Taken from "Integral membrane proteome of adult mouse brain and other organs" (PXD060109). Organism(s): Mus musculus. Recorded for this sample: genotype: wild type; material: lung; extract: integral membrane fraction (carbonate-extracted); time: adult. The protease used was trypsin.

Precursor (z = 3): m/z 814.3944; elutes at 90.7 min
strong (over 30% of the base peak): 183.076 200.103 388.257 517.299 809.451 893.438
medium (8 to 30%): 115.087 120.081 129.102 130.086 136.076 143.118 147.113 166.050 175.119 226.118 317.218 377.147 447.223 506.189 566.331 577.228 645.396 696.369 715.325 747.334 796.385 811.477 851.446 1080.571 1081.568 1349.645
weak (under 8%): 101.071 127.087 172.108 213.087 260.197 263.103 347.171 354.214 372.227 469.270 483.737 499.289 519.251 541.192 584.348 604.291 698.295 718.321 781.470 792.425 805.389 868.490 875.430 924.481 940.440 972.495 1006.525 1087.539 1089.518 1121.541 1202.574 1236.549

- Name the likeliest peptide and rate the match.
    AQFDYDPQKDNLIPC(triox)KEAGLK, probable

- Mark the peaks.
  101.07,imm. Q
120.08,imm. F
129.10,y1-H2O+
130.09,y1-NH3+
136.08,imm. Y
147.11,y1+
172.11,a2+
183.08,b2-NH3+
200.10,b2+
213.09,int. DP
226.12,int. PQ
260.20,y2+
263.10,int. FD
317.22,y3+
347.17,b3+
354.21,int. PQK
377.15,int. PC(triox)K
388.26,y4+
447.22,y8++
499.29,y5-H2O+
506.19,int. PC(triox)KE
517.30,y5+
541.19,int. FDYD
577.23,int. PC(triox)KEA
645.40,y6+
696.37,int. PQKDNL
796.39,y7+
851.45,y15++
875.43,y8-H2O+
893.44,y8+
1006.53,y9+
1121.54,y19++

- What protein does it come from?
  55 kDa erythrocyte membrane protein (Mpp1, P70290), residues 165 to 185.

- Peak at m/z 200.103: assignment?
  m/z 200.103 represents b2+, namely the first 2 residues (AQ), charge 1+.

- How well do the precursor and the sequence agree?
  Theory gives m/z 814.3933; the error is then +1.4 ppm.